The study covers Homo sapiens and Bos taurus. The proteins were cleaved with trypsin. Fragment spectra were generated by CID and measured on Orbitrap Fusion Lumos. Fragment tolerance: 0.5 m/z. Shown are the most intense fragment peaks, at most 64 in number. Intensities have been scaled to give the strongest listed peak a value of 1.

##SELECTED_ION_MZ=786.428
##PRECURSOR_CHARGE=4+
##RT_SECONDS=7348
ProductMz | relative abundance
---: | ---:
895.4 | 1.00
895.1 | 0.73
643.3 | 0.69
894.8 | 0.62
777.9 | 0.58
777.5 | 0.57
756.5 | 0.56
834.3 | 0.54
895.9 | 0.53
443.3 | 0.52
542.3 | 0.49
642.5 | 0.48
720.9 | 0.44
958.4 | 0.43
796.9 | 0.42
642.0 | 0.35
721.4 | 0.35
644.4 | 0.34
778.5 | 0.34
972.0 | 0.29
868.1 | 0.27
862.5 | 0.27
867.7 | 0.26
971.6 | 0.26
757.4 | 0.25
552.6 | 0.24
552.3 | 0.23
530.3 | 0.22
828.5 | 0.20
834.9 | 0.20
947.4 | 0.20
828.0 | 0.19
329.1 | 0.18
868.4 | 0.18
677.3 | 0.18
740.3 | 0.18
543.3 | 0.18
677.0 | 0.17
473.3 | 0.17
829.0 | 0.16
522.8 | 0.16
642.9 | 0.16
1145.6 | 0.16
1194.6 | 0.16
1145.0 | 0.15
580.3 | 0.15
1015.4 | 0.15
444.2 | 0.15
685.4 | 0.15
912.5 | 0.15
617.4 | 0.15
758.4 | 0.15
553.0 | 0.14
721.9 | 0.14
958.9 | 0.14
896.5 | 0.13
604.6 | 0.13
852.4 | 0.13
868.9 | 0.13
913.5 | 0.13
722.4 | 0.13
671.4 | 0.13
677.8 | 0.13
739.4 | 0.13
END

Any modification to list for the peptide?
Yep: a TMT 6/10/11-plex tag on the N-terminus.

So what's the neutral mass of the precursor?
The calculation (m/z − 1.00728) × 4 returns 3141.683 Da.

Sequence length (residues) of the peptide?
The peptide has 28 residues.

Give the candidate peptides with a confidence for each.
1. [TMT6plex]-YRIPADVDPLAITSSLSSDGVLTVNGPR - 99%

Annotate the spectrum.
329.1: y3 | 443.3: y4 | 542.3: y5 | 643.3: y6 | 756.5: y7 | 912.5: y9 | 852.4: y17²⁺ | 473.3: b6²⁺ | 522.8: b7²⁺ | 580.3: b8²⁺ | 685.4: b10²⁺ | 720.9: b11²⁺ | 777.9: b12²⁺ | 828.0: b13²⁺ | 972.0: b16²⁺ | 1015.4: b17²⁺ | 1145.0: b20²⁺ | 1194.6: b21²⁺ | 739.4: y7-NH3 | 862.5: b14-H2O²⁺ | 444.2: y4+i | 543.3: y5+i | 644.4: y6+i | 757.4: y7+i

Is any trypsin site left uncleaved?
1 altogether: after R2.

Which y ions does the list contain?
y3, y4, y5, y6, y7, y9 and y17.

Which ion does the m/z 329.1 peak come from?
m/z 329.1 represents y3, namely the last 3 residues (GPR), charge 1+.